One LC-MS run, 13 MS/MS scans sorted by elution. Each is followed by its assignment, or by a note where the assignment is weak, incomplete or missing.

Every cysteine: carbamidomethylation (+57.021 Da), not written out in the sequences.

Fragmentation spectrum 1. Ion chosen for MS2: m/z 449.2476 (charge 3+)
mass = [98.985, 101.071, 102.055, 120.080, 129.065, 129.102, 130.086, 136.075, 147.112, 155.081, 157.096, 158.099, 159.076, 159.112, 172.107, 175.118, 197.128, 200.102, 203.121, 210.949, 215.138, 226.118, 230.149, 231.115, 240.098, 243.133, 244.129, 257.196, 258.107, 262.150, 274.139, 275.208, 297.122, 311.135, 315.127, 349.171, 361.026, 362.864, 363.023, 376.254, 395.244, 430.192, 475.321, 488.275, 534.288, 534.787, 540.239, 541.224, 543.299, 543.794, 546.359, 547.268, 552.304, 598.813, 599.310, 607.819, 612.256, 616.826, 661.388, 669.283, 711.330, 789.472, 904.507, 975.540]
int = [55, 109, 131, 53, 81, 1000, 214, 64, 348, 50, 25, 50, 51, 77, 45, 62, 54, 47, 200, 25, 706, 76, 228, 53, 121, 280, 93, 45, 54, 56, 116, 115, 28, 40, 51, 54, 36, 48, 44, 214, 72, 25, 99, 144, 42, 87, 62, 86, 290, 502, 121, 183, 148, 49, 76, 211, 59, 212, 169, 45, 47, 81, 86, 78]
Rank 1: LEQADKDAVTKK
Confidence: confident
Assignments: {"147.112": "y1", "275.208": "y2", "376.254": "y3", "475.321": "y4", "546.359": "y5", "661.388": "y6", "395.244": "y7 2+", "904.507": "y8", "975.540": "y9", "488.275": "y9 2+", "552.304": "y10 2+", "616.826": "y11 2+", "243.133": "b2", "129.102": "y1-H2O", "130.086": "y1-NH3", "257.196": "y2-H2O", "543.299": "y10-H2O 2+", "543.794": "y10-NH3 2+", "607.819": "y11-H2O 2+", "215.138": "a2", "172.107": "internal QA-CO", "200.102": "internal QA", "230.149": "internal TK", "240.098": "internal EQ-H2O", "244.129": "internal DK", "258.107": "internal EQ", "315.127": "internal QAD", "430.192": "internal ADKD", "101.071": "immonium Q", "102.055": "immonium E"}

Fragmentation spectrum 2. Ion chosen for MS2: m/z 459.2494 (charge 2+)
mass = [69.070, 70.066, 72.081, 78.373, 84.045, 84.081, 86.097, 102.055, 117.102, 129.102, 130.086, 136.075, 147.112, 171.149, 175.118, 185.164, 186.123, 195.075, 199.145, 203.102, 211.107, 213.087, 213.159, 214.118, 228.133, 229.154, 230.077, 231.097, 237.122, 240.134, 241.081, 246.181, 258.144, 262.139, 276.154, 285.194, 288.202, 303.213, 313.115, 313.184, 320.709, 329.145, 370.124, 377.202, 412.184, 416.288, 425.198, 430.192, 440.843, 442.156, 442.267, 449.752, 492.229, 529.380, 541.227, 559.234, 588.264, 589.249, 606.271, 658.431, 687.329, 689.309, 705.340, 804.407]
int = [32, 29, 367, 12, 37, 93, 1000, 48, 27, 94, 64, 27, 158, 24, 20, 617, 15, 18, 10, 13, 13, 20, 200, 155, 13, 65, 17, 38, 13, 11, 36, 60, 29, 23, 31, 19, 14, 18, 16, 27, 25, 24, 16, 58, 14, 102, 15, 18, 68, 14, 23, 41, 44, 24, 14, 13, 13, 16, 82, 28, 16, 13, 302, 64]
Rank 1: IVVNDTEK
Confidence: confident
Assignments: {"147.112": "y1", "276.154": "y2", "377.202": "y3", "492.229": "y4", "606.271": "y5", "705.340": "y6", "804.407": "y7", "213.159": "b2", "129.102": "y1-H2O", "130.086": "y1-NH3", "258.144": "y2-H2O", "588.264": "y5-H2O", "589.249": "y5-NH3", "687.329": "y6-H2O", "185.164": "a2", "171.149": "internal VV-CO", "186.123": "internal VN-CO", "199.145": "internal VV", "203.102": "internal TE-CO", "213.087": "internal TE-H2O", "214.118": "internal VN", "230.077": "internal ND", "231.097": "internal TE", "313.184": "internal VVN", "329.145": "internal VND", "430.192": "internal VNDT", "72.081": "immonium V", "84.045": "immonium E-H2O", "84.081": "immonium K-NH3", "86.097": "immonium L/I", "102.055": "immonium E"}

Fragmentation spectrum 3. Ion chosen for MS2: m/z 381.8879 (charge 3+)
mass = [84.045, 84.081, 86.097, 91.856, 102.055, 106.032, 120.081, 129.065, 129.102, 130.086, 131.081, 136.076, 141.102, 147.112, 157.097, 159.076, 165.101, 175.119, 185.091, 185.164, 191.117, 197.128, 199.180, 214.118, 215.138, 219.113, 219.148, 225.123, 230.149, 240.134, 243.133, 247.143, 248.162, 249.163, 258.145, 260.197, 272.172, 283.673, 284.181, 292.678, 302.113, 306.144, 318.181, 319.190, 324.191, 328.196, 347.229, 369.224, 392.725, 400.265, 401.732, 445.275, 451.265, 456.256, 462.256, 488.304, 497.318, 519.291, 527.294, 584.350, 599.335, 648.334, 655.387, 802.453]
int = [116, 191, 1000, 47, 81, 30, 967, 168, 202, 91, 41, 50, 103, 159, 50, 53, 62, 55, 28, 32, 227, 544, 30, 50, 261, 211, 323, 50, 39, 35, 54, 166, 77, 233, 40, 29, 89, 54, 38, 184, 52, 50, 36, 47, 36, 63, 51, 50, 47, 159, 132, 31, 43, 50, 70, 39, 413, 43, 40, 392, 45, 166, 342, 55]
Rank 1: EIVFASPPRK
Confidence: confident
Assignments: {"147.112": "y1", "400.265": "y3", "497.318": "y4", "249.163": "y4 2+", "584.350": "y5", "292.678": "y5 2+", "655.387": "y6", "328.196": "y6 2+", "802.453": "y7", "401.732": "y7 2+", "451.265": "y8 2+", "243.133": "b2", "129.102": "y1-H2O", "130.086": "y1-NH3", "283.673": "y5-H2O 2+", "319.190": "y6-H2O 2+", "392.725": "y7-H2O 2+", "225.123": "b2-H2O", "324.191": "b3-H2O", "102.055": "a1", "215.138": "a2", "131.081": "internal AS-CO", "157.097": "internal SP-CO", "159.076": "internal AS", "185.091": "internal SP", "191.117": "internal FA-CO", "219.113": "internal FA", "219.148": "internal VF-CO", "247.143": "internal VF", "306.144": "internal FAS", "318.181": "internal VFA", "84.045": "immonium E-H2O", "84.081": "immonium K-NH3", "86.097": "immonium L/I", "120.081": "immonium F"}

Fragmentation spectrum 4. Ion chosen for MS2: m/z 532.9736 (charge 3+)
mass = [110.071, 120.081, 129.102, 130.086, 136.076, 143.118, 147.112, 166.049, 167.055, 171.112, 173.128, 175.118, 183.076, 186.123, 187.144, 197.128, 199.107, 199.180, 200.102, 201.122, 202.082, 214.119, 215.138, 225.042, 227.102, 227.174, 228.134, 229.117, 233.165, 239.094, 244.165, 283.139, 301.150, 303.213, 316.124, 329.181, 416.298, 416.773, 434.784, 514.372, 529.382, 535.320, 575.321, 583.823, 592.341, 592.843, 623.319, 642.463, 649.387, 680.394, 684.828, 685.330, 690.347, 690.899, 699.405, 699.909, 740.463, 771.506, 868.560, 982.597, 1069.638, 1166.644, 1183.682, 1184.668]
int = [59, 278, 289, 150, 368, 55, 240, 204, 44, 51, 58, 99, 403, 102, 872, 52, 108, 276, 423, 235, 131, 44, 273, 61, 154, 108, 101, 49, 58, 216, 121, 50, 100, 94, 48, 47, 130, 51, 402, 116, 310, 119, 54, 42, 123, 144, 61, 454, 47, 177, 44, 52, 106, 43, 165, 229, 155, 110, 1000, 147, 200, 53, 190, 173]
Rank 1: AQTLNSNPEILLRK
Confidence: confident
Assignments: {"147.112": "y1", "303.213": "y2", "416.298": "y3", "529.382": "y4", "642.463": "y5", "771.506": "y6", "868.560": "y7", "434.784": "y7 2+", "982.597": "y8", "1069.638": "y9", "535.320": "y9 2+", "1183.682": "y10", "592.341": "y10 2+", "699.405": "y12 2+", "200.102": "b2", "301.150": "b3", "129.102": "y1-H2O", "130.086": "y1-NH3", "1166.644": "y10-NH3", "583.823": "y10-NH3 2+", "690.899": "y12-NH3 2+", "183.076": "b2-NH3", "283.139": "b3-H2O", "187.144": "internal TL-CO", "197.128": "internal TL-H2O", "199.107": "internal PE-CO", "199.180": "internal IL-CO", "202.082": "internal NS", "215.138": "internal TL", "227.102": "internal PE", "227.174": "internal IL", "228.134": "internal LN", "316.124": "internal NSN", "329.181": "internal TLN", "592.843": "y10 2+ M+1", "699.909": "y12 2+ M+1"}

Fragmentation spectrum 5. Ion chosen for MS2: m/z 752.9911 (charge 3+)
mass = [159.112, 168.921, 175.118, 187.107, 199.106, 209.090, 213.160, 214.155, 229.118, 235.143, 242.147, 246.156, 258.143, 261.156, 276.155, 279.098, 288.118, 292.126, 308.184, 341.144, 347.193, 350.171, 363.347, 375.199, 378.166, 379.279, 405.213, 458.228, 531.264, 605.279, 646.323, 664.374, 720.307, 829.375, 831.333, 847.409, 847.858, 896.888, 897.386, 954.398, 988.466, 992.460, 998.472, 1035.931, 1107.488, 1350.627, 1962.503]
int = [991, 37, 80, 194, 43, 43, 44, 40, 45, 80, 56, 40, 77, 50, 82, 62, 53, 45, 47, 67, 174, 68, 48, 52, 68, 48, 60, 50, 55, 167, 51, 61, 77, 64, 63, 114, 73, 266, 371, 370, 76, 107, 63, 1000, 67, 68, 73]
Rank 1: SVYDVLRTEDDDEDEEAEK
Confidence: fairly confident
Assignments: {"276.155": "y2", "347.193": "y3", "605.279": "y5", "720.307": "y6", "896.888": "y15 2+", "954.398": "y16 2+", "1035.931": "y17 2+", "187.107": "b2", "350.171": "b3", "258.143": "y2-H2O", "458.228": "y4-H2O", "831.333": "y7-H2O", "159.112": "a2", "213.160": "internal VL", "279.098": "internal YD", "378.166": "internal VYD", "897.386": "y15 2+ M+1"}

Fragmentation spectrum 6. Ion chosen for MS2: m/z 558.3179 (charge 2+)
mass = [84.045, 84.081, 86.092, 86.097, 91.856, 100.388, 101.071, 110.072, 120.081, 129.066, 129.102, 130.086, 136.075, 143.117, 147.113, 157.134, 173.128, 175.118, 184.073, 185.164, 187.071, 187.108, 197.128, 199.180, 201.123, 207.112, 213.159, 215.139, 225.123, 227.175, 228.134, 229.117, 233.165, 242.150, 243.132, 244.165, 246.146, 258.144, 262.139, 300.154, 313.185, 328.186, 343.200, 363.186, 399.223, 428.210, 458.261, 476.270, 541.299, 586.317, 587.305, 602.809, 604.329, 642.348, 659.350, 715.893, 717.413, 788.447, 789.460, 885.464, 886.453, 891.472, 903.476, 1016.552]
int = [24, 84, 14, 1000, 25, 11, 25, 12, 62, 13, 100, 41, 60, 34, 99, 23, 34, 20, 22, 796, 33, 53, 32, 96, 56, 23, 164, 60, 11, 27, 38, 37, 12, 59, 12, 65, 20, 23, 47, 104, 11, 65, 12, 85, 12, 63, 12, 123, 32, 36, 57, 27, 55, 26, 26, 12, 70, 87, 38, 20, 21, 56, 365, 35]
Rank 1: VIDALQLTDK
Confidence: confident
Assignments: {"147.113": "y1", "262.139": "y2", "363.186": "y3", "476.270": "y4", "604.329": "y5", "717.413": "y6", "788.447": "y7", "903.476": "y8", "1016.552": "y9", "213.159": "b2", "328.186": "b3", "399.223": "b4", "129.102": "y1-H2O", "130.086": "y1-NH3", "458.261": "y4-H2O", "586.317": "y5-H2O", "587.305": "y5-NH3", "885.464": "y8-H2O", "886.453": "y8-NH3", "185.164": "a2", "187.071": "internal DA", "197.128": "internal LT-H2O", "201.123": "internal ID-CO", "215.139": "internal LT", "229.117": "internal ID", "242.150": "internal LQ", "300.154": "internal IDA", "313.185": "internal ALQ", "428.210": "internal DALQ", "84.045": "immonium Q-NH3", "84.081": "immonium K-NH3", "86.097": "immonium L/I", "101.071": "immonium Q"}

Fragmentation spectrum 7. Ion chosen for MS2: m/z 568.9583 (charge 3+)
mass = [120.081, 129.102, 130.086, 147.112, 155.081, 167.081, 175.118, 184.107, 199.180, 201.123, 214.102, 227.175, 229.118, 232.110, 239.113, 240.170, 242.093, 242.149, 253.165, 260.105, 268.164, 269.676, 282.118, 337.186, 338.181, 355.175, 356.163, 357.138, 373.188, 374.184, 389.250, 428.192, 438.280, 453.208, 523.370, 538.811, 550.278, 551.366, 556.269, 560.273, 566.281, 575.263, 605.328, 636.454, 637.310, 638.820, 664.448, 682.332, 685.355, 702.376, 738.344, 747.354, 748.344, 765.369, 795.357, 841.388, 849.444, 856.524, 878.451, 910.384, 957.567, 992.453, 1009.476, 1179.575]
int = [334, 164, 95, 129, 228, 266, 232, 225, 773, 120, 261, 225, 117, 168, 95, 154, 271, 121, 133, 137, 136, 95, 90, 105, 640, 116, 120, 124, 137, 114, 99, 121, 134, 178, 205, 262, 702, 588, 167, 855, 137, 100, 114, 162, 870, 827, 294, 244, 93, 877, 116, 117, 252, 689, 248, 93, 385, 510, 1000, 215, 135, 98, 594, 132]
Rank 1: ILDSPGICFPSENKK
Confidence: confident
Assignments: {"147.112": "y1", "389.250": "y3", "605.328": "y5", "702.376": "y6", "849.444": "y7", "1009.476": "y8", "1179.575": "y10", "638.820": "y11 2+", "682.332": "y12 2+", "227.175": "b2", "129.102": "y1-H2O", "130.086": "y1-NH3", "685.355": "y6-NH3", "992.453": "y8-NH3", "199.180": "a2", "268.164": "internal PGI", "357.138": "internal DSPG", "428.192": "internal PGIC", "556.269": "internal PSENK", "575.263": "internal PGICF", "120.081": "immonium F"}

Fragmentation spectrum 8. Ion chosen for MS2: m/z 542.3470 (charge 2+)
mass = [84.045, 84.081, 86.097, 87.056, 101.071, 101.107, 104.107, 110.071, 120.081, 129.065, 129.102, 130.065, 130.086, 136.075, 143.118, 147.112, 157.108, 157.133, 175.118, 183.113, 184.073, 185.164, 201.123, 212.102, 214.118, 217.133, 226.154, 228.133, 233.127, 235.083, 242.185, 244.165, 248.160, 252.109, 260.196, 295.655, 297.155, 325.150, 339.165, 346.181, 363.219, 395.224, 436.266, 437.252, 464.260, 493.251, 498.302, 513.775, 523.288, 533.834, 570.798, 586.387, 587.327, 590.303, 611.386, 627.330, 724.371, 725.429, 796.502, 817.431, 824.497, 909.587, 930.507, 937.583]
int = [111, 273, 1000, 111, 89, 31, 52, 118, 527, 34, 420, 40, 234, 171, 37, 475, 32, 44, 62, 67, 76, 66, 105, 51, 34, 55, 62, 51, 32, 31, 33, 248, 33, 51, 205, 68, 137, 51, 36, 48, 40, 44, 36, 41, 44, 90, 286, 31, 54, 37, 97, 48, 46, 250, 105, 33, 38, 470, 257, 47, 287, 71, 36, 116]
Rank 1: RLLDINVLK
Confidence: confident
Assignments: {"147.112": "y1", "260.196": "y2", "586.387": "y5", "498.302": "b4", "611.386": "b5", "725.429": "b6", "363.219": "b6 2+", "824.497": "b7", "937.583": "b8", "129.102": "y1-H2O", "130.086": "y1-NH3", "242.185": "y2-H2O", "796.502": "a7", "909.587": "a8", "533.834": "parent-NH3 2+", "214.118": "internal NV", "228.133": "internal IN", "84.081": "immonium K-NH3", "86.097": "immonium L/I", "87.056": "immonium N", "101.107": "immonium K"}

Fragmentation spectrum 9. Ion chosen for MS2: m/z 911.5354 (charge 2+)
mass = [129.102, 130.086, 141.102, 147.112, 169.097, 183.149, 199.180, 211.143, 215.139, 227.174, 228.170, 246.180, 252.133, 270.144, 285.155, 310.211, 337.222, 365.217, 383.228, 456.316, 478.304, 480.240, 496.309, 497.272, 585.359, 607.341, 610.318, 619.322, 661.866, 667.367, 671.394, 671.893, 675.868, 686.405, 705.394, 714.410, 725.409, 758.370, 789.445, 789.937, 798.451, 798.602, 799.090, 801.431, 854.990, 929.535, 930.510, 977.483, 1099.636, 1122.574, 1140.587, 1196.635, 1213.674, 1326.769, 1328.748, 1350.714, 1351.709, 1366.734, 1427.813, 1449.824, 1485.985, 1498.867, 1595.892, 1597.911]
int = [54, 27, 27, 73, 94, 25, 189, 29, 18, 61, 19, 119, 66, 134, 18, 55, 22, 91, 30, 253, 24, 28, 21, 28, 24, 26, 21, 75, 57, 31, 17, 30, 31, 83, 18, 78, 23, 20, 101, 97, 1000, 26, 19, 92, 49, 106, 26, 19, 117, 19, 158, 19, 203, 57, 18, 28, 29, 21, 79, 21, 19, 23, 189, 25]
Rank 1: IIPATINGLKDTEPIVK
Confidence: confident
Assignments: {"147.112": "y1", "246.180": "y2", "456.316": "y4", "585.359": "y5", "686.405": "y6", "801.431": "y7", "929.535": "y8", "1099.636": "y10", "1213.674": "y11", "607.341": "y11 2+", "1326.769": "y12", "1427.813": "y13", "714.410": "y13 2+", "1595.892": "y15", "798.451": "y15 2+", "854.990": "y16 2+", "227.174": "b2", "496.309": "b5", "129.102": "y1-H2O", "130.086": "y1-NH3", "228.170": "y2-H2O", "1196.635": "y11-NH3", "705.394": "y13-H2O 2+", "789.445": "y15-H2O 2+", "789.937": "y15-NH3 2+", "478.304": "b5-H2O", "199.180": "a2", "141.102": "internal PA-CO", "169.097": "internal PA", "183.149": "internal IP-CO", "211.143": "internal IP", "215.139": "internal TI", "252.133": "internal PAT-H2O", "270.144": "internal PAT", "285.155": "internal ING", "310.211": "internal PIV", "383.228": "internal IPAT", "497.272": "internal PATIN"}

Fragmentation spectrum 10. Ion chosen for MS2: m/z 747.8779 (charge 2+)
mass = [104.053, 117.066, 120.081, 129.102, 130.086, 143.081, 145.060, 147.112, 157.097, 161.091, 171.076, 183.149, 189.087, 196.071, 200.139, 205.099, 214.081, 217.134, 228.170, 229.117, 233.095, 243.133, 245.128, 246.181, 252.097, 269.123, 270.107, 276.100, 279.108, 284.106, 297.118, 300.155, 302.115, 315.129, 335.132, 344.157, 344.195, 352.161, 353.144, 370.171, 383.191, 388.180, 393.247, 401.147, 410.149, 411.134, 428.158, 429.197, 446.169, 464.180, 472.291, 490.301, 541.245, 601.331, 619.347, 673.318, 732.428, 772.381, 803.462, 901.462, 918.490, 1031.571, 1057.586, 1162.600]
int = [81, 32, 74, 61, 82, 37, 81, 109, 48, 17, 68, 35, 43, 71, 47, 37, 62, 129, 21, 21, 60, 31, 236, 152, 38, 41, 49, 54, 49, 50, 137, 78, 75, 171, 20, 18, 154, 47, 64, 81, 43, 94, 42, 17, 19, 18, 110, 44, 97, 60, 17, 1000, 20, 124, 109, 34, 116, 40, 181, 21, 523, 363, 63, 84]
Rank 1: GSSTMIDALEPFVK
Confidence: confident
Assignments: {"147.112": "y1", "246.181": "y2", "393.247": "y3", "490.301": "y4", "619.347": "y5", "732.428": "y6", "803.462": "y7", "918.490": "y8", "1031.571": "y9", "145.060": "b2", "464.180": "b5", "129.102": "y1-H2O", "130.086": "y1-NH3", "228.170": "y2-H2O", "472.291": "y4-H2O", "601.331": "y5-H2O", "901.462": "y8-NH3", "214.081": "b3-H2O", "315.129": "b4-H2O", "446.169": "b5-H2O", "117.066": "a2", "161.091": "internal ST-CO", "171.076": "internal ST-H2O", "189.087": "internal ST", "205.099": "internal TM-CO", "217.134": "internal PF-CO", "229.117": "internal ID", "233.095": "internal TM", "243.133": "internal LE", "245.128": "internal PF", "300.155": "internal IDA", "344.195": "internal PFV", "429.197": "internal DALE", "104.053": "immonium M", "120.081": "immonium F"}

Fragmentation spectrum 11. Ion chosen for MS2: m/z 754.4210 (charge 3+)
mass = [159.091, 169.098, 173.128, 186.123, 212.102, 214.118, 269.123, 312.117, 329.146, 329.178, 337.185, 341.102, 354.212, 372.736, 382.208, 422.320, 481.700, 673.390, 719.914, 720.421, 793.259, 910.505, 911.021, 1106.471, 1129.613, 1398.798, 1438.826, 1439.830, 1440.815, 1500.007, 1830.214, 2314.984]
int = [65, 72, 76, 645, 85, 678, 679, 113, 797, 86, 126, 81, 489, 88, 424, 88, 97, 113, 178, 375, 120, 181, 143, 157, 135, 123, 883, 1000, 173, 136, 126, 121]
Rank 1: NVDIPNGIPLVVELDKNNGLK
Confidence: fairly confident
Assignments: {"673.390": "y6", "1129.613": "y10", "1438.826": "y13", "719.914": "y13 2+", "910.505": "y17 2+", "214.118": "b2", "329.146": "b3", "312.117": "b3-NH3", "186.123": "a2", "212.102": "internal PN", "269.123": "internal PNG", "382.208": "internal IPNG", "1439.830": "y13 M+1"}

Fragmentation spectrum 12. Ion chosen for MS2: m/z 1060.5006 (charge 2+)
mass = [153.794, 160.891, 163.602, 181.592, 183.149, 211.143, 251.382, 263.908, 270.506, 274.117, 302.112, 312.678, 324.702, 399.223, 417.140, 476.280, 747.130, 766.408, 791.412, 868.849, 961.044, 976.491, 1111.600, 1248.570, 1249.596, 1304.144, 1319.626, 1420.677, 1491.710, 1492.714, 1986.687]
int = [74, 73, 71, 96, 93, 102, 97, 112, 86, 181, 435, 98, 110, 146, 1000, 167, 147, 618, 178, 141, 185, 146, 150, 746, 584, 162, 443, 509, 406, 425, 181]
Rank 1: DWDVLATAGNTNAWESTLR
Confidence: fairly confident
Assignments: {"476.280": "y4", "791.412": "y6", "976.491": "y8", "1319.626": "y12", "1420.677": "y13", "1491.710": "y14", "302.112": "b2", "417.140": "b3", "274.117": "a2", "399.223": "internal DVLA", "1492.714": "y14 M+1"}

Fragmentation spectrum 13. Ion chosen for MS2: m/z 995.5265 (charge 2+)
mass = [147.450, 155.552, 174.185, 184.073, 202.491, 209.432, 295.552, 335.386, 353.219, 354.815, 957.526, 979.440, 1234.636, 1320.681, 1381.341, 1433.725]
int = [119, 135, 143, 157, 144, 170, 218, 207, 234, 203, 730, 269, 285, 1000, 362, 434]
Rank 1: VASIWLSEFPDLEDKLK
Confidence: tentative
Assignments: {"957.526": "y8", "1320.681": "y11", "1433.725": "y12", "353.219": "b4-H2O"}

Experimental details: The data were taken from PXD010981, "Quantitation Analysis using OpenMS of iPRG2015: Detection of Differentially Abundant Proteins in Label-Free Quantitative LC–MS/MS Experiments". Sample: Saccharomyces cerevisiae. Recorded for this sample: strain: S288c (ATCC 204508); material: tryptic digest of whole cells with spiked-in protein digests; spike-in mixture: sample 1. Proteolytic enzyme: trypsin. The measurements used Q Exactive as the mass spectrometer and HCD for fragmentation.